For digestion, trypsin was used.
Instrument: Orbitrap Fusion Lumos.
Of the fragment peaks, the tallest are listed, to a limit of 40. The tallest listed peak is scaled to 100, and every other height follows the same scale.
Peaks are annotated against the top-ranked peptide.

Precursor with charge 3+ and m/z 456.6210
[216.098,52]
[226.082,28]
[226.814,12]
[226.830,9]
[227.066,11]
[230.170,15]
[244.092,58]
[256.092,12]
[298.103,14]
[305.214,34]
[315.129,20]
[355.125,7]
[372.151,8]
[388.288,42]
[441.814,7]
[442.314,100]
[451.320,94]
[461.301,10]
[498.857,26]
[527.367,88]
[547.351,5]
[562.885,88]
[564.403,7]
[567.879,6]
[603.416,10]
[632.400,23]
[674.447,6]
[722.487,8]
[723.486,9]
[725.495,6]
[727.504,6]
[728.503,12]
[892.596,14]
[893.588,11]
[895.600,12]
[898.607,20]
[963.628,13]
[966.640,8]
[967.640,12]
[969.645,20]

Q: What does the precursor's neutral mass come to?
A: Subtract 1.00728 from the m/z and multiply the result by 3: 1366.841 Da.

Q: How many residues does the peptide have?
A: It has 7 residues.

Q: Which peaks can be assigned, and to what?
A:
a2	216.10
b2-H2O	226.08
b2-NH3	227.07
b2	244.09
b3-NH3	298.10
tag ion	305.21
b3	315.13
b4-NH3	355.13
b4	372.15
y2 2+	442.31
y1	451.32
y3 2+	498.86
y4 2+	527.37
y5 2+	562.89
int. GLK[+304.2071]	603.42
int. AGLK[+304.2071]	674.45

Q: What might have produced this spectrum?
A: NEAGLK[+304.2071]K[+304.2071]
How sure: 99%

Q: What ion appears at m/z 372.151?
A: Peak at m/z 372.151, assigned b4: the first 4 residues (NEAG), charge 1+.

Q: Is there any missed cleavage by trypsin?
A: Missed after K6; count 1.

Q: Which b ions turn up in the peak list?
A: b2, b3 and b4.

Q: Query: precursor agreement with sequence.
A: theoretical_mz=456.6216; error=-1.3 ppm.